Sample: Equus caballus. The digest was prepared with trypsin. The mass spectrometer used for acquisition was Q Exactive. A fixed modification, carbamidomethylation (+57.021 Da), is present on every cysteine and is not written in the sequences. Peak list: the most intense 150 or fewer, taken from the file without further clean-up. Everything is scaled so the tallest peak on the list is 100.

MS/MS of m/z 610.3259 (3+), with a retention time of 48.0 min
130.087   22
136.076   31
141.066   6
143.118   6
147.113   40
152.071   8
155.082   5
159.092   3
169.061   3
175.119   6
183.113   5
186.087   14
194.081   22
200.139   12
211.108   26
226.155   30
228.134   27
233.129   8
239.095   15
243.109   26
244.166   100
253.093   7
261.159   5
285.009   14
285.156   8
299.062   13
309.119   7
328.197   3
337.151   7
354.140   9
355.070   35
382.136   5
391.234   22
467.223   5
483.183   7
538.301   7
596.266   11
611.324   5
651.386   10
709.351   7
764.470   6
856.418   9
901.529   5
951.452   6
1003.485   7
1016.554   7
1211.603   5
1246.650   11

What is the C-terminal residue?
Lysine [K].

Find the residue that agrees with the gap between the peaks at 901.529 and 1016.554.
The two peaks differ by 115.025; this matches aspartate (D), residue mass 115.027.

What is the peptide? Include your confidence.
1) VQGANLTEDHILFFPK [near certain]

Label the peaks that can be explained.
y2 244.17
y1 147.11
y2-H2O 226.16
b2 228.13
b2-NH3 211.11
internal GAN 243.11
y1-NH3 130.09
y3 391.23
internal QG 186.09
a2 200.14
y10 1246.65
y5 651.39
b3 285.16
internal DH 253.09
y8 1016.55
y4 538.30
internal TEDH 483.18
y6 764.47
internal EDH 382.14
internal LF 261.16
y7 901.53

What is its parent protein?
TNF receptor associated factor 2 (C8G, F6Y0C1), residues 631 to 646; it is shared, with other genes numbering 1.